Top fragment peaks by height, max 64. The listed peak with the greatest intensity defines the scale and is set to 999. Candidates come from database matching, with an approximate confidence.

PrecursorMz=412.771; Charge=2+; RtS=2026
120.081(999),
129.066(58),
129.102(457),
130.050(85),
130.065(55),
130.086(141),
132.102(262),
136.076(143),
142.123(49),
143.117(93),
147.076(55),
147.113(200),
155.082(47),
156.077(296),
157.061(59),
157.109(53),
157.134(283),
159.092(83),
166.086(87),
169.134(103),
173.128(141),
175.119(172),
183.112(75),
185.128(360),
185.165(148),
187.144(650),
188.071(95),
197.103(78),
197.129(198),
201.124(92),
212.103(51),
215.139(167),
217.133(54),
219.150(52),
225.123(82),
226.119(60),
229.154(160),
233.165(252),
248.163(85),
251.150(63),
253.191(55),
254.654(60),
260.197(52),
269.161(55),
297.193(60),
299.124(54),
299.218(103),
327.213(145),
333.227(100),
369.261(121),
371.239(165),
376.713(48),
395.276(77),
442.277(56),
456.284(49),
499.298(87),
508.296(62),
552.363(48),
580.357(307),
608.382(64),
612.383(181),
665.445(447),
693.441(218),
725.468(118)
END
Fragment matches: 132.102 y1 | 456.284 y5 | 612.383 y6 | 725.468 y7 | 369.261 b3 | 580.357 b6 | 693.441 b7 | 185.165 a2 | 552.363 a6 | 665.445 a7
First choice: VLRPGGLL
Assignment confidence: likely, 75%
Could also be: something else, long shot, 25%
Precursor neutral mass: 823.527 Da

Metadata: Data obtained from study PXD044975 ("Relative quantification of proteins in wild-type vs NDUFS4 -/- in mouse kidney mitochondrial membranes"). The sample was sourced from Mus musculus. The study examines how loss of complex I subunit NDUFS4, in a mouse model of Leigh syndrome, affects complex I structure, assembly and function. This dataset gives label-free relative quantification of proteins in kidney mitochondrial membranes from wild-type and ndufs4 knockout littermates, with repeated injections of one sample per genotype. The sample: material: kidney mitochondrial membranes; genotype: Ndufs4 knockout (-/-); health: Leigh syndrome model; time: age 4-5 weeks. enzyme=trypsin. Instrument = Q Exactive HF; fragmentation = HCD.